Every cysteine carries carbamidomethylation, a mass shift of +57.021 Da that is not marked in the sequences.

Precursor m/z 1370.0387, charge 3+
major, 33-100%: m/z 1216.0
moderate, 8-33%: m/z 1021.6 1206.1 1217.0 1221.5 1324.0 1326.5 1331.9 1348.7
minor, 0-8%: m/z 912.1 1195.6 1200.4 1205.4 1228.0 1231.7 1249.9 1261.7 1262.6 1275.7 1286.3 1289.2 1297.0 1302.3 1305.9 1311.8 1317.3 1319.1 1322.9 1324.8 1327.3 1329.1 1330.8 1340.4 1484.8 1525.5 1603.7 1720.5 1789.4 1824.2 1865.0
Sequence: HLEGMSDQAIM[Oxidation]ELNLPTGIPIVYELDQNLKPTKPMR
Probability correct: 35%
Could also be: HLEGM[Oxidation]SDQAIMELNLPTGIPIVYELDQNLKPTKPMR (25%); other (40%)
These differ only in where the modification sits.
Neutral mass: 4107.094 Da
Marked peaks (best match): 1206.1 = y_21^2; 1021.6 = y_17^2; 1326.5 = b_24-NH3^2; 1865.0 = y_33^2; 1319.1 = y_23^2; 1789.4 = b_32^2

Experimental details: Peptides were produced with trypsin as the protease. How were the ions fragmented? By CID. Fragment m/z values are accurate only to about 0.5.